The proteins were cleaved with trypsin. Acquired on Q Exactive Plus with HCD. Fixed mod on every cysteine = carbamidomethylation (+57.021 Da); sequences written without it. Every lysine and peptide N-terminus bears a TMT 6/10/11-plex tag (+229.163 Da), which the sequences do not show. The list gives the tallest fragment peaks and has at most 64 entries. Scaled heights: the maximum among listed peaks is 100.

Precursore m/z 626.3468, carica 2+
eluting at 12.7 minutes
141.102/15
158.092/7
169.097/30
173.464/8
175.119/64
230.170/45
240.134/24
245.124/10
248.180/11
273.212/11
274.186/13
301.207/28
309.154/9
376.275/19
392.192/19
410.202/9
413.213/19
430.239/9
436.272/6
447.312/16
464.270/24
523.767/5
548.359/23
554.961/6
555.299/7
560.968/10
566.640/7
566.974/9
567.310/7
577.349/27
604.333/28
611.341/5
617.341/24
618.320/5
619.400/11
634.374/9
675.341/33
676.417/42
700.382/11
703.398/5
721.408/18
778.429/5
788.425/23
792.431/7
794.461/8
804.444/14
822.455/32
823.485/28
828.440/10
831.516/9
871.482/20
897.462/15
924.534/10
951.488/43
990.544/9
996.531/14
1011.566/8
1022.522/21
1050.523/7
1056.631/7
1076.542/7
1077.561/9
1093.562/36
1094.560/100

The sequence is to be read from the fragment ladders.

The precursor sits at m/z 626.3468 with charge 2+, so the neutral mass is 1250.679 Da.

y ladder, starting at 19.018 for water plus a proton, read from the C-terminus:
y1 175.119: +156.101 = R
y ion 430.239: +255.120 = residues left unassigned
y ion 618.320: +188.081 = a gap consistent with G + M, or S + T
y ion 675.341: +57.021 = G
y ion 788.425: +113.084 = L/I
y ion 951.488: +163.063 = Y
The whole peptide (MH+) lies 300.20 above the last y ion, matching A with the terminal +229.16

b series read N-terminus first; origin at a proton (1.007):
b1 301.207: +300.200 = A with the terminal +229.16
b2 464.270: +163.063 = Y
b3 577.349: +113.079 = L/I
b4 634.374: +57.025 = G
b5 721.408: +87.034 = S
b6 822.455: +101.047 = T
b8 990.544: +168.089 = a gap consistent with A + P
End of the b ladder to MH+ - H2O: 243.13 = a gap consistent with R + S

From b 990.544, y 175.119 and the neutral mass: 87.03 = S

That gives AYLGST[gap 168.089]SR; these steps do not settle the rest. L stands for leucine or isoleucine, which have the same mass.

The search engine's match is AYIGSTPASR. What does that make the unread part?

The gap of 168.089 is PA, calculated 168.090.
Its calculated mass is 1250.682 Da, and the precursor gives 1250.679.

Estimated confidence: secure
Fragment ions:
175.119 y1+ +R
430.239 y4+ +PAS
618.320 y6+ +ST
675.341 y7+ +G
788.425 y8+ +I
951.488 y9+ +Y
301.207 b1+ +A
464.270 b2+ +Y
577.349 b3+ +I
634.374 b4+ +G
721.408 b5+ +S
822.455 b6+ +T
990.544 b8+ +PA
158.092 y1-NH3+
245.124 y2-NH3+
413.213 y4-NH3+
703.398 b5-H2O+
804.444 b6-H2O+
273.212 a1+
436.272 a2+
794.461 a6+
617.341 precursor-H2O++
230.170 whole tag